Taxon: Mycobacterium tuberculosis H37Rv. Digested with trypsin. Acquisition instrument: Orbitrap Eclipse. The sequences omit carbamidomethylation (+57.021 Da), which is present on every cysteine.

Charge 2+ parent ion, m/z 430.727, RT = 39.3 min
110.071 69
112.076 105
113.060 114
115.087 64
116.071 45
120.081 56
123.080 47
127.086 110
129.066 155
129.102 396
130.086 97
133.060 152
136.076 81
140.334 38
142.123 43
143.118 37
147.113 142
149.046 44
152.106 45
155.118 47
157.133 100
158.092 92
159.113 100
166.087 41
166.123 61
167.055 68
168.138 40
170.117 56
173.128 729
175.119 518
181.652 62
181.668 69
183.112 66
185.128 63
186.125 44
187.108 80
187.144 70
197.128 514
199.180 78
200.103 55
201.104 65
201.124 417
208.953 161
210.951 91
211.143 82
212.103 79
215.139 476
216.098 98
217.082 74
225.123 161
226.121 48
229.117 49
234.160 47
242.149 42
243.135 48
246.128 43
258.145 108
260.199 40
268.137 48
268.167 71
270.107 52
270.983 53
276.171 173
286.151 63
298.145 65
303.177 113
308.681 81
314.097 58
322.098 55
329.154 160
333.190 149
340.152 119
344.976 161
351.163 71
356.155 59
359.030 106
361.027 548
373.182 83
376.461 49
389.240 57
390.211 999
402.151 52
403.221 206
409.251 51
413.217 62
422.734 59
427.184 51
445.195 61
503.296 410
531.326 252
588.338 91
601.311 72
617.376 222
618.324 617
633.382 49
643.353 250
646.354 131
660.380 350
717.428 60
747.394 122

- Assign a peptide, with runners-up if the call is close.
  ELDISQR
Reliability: 98%
Alternatives: n/a

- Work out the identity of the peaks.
  - y1+, 175.119
- y2+, 303.177
- y3+, 390.211
- y4+, 503.296
- y5+, 618.324
- b2+, 243.135
- y1-NH3+, 158.092
- y2-NH3+, 286.151
- y3-NH3+, 373.182
- b2-H2O+, 225.123
- b3-H2O+, 340.152
- a2+, 215.139

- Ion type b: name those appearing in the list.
  b2.

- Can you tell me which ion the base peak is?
  m/z 390.211 is due to y3+, that is, the last 3 residues (SQR), charge 1+.